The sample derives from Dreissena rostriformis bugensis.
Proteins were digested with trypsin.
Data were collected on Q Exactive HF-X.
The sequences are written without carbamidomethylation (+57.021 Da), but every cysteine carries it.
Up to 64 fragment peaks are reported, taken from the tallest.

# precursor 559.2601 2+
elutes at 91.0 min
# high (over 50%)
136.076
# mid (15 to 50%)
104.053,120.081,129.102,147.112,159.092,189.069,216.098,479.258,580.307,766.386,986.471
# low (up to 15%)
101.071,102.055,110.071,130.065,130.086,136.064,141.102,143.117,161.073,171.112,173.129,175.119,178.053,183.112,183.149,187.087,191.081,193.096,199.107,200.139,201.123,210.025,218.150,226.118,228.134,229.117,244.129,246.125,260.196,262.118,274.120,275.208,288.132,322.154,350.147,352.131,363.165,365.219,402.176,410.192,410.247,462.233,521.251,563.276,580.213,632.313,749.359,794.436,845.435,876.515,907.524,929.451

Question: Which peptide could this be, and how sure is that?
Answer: MGYWTNFAK (0.99)

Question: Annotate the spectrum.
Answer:
- y(1), 147.112
- y(2), 218.150
- y(3), 365.219
- y(4), 479.258
- y(5), 580.307
- y(6), 766.386
- y(7), 929.451
- y(8), 986.471
- b(2), 189.069
- b(3), 352.131
- y(1)-H2O, 129.102
- y(1)-NH3, 130.086
- y(2)-H2O, 200.139
- y(2)-NH3, 201.123
- y(4)-NH3, 462.233
- y(5)-NH3, 563.276
- y(6)-NH3, 749.359
- a(2), 161.073
- int(TN), 216.098
- int(NF), 262.118
- int(WT), 288.132
- int(YW-CO), 322.154
- int(YW), 350.147
- int(TNF), 363.165
- int(WTN), 402.176
- imm. M, 104.053
- imm. F, 120.081
- imm. Y, 136.076
- imm. W, 159.092